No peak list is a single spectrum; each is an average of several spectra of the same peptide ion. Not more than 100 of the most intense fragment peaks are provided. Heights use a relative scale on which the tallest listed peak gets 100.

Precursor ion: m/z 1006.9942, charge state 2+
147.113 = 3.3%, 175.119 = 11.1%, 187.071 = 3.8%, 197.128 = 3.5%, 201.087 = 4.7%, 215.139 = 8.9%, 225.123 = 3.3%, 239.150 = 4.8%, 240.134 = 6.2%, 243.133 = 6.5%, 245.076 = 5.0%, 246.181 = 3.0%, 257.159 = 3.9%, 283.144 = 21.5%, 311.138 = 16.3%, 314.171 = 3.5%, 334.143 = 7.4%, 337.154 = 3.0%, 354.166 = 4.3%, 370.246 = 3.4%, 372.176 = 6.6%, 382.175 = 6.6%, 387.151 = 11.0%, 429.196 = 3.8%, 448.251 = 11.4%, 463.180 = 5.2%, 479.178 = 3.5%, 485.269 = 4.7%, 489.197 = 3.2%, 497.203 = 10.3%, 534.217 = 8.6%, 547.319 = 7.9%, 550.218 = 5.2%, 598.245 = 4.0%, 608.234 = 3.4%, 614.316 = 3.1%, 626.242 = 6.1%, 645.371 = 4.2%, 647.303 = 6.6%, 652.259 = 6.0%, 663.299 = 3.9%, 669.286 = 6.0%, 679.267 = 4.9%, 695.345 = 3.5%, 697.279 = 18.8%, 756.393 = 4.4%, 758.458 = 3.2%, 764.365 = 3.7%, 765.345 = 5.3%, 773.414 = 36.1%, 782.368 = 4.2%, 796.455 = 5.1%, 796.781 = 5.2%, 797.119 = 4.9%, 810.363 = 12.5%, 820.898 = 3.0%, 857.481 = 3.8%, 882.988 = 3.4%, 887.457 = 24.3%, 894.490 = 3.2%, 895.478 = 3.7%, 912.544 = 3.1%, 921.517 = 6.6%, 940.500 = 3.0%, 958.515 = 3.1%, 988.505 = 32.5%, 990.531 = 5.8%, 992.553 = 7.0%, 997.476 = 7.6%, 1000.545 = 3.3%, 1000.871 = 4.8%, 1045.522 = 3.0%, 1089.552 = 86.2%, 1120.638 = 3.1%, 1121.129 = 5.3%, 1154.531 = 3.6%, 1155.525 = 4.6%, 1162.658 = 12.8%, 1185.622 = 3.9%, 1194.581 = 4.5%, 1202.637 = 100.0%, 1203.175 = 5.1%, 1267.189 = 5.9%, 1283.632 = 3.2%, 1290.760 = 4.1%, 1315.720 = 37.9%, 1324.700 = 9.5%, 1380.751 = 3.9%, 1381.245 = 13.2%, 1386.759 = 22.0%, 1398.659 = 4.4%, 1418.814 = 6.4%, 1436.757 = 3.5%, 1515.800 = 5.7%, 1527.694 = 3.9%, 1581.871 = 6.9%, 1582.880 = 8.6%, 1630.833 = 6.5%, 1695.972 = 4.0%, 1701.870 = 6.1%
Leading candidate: YFADEAIITTN[+0.9840]PEVSSVR
Conf.: high
Modified residues: deamidation on N11 | Backbone bonds with an ion: 10 of 17 | Protein match: Septum site-determining protein MinD (minD, P0AEZ3) | Position in protein: 134-151 | Species: Escherichia coli
Peak identities:
y1 175.119
y2-NH3 257.159
a2 283.144
b2 311.138
int(EAI) 314.171
int(FAD) 334.143
b3 382.175
int(ADEA) 387.151
int(DEAI) 429.196
y4 448.251
int(FADE) 463.180
b4 497.203
y5 547.319
a5 598.245
b5-H2O 608.234
b5 626.242
a6 669.286
b6-H2O 679.267
b6 697.279
y7-NH3 756.393
y7 773.414
a7 782.368
b7 810.363

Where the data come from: Sample organism: Escherichia coli. The peptide ions were fragmented by HCD.